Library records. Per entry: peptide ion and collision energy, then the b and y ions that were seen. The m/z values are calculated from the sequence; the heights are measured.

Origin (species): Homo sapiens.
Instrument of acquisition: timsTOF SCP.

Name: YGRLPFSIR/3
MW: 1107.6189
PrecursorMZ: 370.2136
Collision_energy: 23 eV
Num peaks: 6
294.169 47 b5++
375.235 100 y3+
377.193 57 b3+
473.285 46 y8++
490.277 18 b4+
522.303 63 y4+

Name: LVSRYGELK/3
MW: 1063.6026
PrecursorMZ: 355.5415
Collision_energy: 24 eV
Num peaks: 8
260.197 54 y2+
305.166 12 y5++
426.732 31 y7++
446.261 44 y4+
476.267 100 y8++
609.324 65 y5+
805.420 42 b7+
852.457 54 y7+

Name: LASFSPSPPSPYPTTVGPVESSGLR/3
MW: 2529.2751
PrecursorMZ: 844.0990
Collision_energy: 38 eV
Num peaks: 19
419.229 4 b4+
422.730 68 y8++
451.241 42 y9++
506.261 58 b5+
519.289 29 y5+
648.331 20 y6+
650.349 100 y13++
690.346 21 b7+
747.400 24 y7+
787.398 55 b8+
844.452 25 y8+
884.451 9 b9+
901.474 32 y9+
920.976 45 y18++
964.492 24 y19++
971.483 21 b10+
1000.542 37 y10+
1101.590 33 y11+
1231.599 13 b12+

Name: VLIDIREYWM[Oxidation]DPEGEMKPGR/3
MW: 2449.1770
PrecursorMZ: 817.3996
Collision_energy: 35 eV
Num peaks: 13
329.193 56 y3+
457.288 61 y4+
500.748 100 y9++
558.261 28 y10++
588.329 55 y5+
725.855 61 b11++
774.382 43 b12++
774.393 53 y7+
997.455 47 b16++
1002.562 42 b8+
1062.978 70 y17++
1115.515 44 y10+
1188.641 15 b9+